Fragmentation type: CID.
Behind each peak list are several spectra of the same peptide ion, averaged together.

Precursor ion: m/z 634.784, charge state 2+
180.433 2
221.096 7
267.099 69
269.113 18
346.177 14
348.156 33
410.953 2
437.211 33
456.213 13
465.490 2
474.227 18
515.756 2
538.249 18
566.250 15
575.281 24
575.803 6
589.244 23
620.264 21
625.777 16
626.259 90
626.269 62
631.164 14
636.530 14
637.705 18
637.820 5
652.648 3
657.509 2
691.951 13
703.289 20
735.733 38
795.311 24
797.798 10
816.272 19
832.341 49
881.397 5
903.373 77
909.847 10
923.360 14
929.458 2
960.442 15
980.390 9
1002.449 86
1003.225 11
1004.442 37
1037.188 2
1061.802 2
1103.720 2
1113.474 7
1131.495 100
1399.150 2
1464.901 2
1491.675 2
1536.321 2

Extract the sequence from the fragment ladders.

A neutral mass of 1267.553 Da follows from the precursor at m/z 634.784 with charge 2+.

The y ladder begins at 19.018 (water plus a proton) and is read from the C-terminus:
y? 346.177: +327.159 = an unassigned stretch
y? 474.227: +128.050 = Q
y? 589.244: +115.017 = D
y? 703.289: +114.045 = N
y? 832.341: +129.052 = E
y? 903.373: +71.032 = A
y? 1002.449: +99.076 = V
y? 1131.495: +129.046 = E
Going from the last y ion to the whole peptide (MH+): 137.07 = H

b series, N-terminal residue first, counted from a proton (1.007):
b2 267.099: +266.092 = possibly C + Y, or E + H
b4 437.211: +170.112 = possibly A + V, or G + L/I
b5 566.250: +129.039 = E
b7 795.311: +229.061 = possibly D + N
b8 923.360: +128.049 = Q
b9 980.390: +57.030 = G
From: last b ion; to: whole peptide (MH+ - H2O); difference: 270.16 = possibly N + R

The steps fix HEVAENDQG<gap 270.16>, where a mass stands for residues that they leave open.

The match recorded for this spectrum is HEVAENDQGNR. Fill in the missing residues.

- NR: calculated 270.144, observed 270.16
Calculated mass 1267.554 Da; observed 1267.553 Da.

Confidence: 0.99
Peak labels: 267.10 [b_2+]; 346.18 [y_3+]; 348.16 [b_3-H2O+]; 437.21 [b_4+]; 474.23 [y_4+]; 538.25 [a_5+]; 566.25 [b_5+]; 589.24 [y_5+]; 625.78 [parent-H2O++]; 626.27 [parent-NH3++]; 703.29 [y_6+]; 795.31 [b_7+]; 832.34 [y_7+]; 903.37 [y_8+]; 923.36 [b_8+]; 980.39 [b_9+]; 1002.45 [y_9+]; 1113.47 [y_10-H2O+]; 1131.50 [y_10+]